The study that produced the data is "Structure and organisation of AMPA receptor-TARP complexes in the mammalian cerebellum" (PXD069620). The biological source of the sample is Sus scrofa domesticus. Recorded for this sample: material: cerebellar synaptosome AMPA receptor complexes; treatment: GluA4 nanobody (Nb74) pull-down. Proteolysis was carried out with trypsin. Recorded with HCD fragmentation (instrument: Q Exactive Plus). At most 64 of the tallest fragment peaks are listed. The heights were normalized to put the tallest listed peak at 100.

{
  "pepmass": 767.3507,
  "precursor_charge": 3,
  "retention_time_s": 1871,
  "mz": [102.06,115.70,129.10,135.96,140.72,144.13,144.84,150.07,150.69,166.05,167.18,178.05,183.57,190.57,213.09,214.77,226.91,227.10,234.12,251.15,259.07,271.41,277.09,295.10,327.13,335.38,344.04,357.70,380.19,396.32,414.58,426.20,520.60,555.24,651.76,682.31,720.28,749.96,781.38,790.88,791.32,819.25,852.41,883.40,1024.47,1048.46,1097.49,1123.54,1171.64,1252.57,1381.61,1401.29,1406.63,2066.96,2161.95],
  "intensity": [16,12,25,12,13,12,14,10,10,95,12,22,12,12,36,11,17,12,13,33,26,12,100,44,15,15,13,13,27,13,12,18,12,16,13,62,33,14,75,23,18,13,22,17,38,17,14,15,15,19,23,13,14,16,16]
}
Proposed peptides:
  LHESSGAVAN[Deamidated]GVEEKAPEAQEM[Oxidation] [95%]
Monoisotopic mass: 2299.0274 Da | Mass error: +1.2 ppm | Intensity explained: 58% | Bonds covered: 13 of 21 | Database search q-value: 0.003 | Neutral mass: 2299.030 Da
Fragment annotation: [(102.06, "imm. E"), (166.05, "y1"), (227.10, "internal-PE"), (251.15, "b2"), (277.09, "y2-H2O"), (295.10, "y2"), (380.19, "b3"), (426.20, "internal-PEAQ"), (555.24, "internal-PEAQE"), (682.31, "b7"), (720.28, "y6"), (781.38, "b8"), (790.88, "b16 2+"), (791.32, "y7"), (852.41, "b9"), (1024.47, "b11"), (1048.46, "y9"), (1123.54, "b12"), (1252.57, "b13"), (1381.61, "b14")]